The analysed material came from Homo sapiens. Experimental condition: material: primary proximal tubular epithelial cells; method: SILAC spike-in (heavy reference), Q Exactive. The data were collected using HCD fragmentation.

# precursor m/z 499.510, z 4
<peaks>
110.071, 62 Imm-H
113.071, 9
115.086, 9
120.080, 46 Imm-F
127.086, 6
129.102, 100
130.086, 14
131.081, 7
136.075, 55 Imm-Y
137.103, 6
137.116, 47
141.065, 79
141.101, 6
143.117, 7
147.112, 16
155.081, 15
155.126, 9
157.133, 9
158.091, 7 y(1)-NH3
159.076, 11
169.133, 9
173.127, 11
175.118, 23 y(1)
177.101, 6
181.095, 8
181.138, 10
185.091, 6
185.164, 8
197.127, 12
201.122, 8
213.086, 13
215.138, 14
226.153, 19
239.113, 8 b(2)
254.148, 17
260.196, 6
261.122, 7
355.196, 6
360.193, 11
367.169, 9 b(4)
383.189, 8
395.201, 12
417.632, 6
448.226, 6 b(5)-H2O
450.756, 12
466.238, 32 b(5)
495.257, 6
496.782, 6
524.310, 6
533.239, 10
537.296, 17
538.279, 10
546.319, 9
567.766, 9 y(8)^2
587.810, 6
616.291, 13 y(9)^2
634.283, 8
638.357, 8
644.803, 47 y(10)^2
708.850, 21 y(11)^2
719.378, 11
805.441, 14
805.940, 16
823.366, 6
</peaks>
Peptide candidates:
- HTGAVLKGPFSRYDYQR: 99%
Molecular formula: C90H135N27O25 | Theoretical neutral mass: 1994.0122 Da | Cleavages seen: 8 of 16 | Protein: Dolichyl-diphosphooligosaccharide--protein glycosyltransferase subunit 1 (RPN1, P04843) | Position in protein: 252-268 | Species: Homo sapiens | Neutral mass: 1994.011 Da | Order not fixed by the main ion series: H1-T2, G3-A4, F10-Q16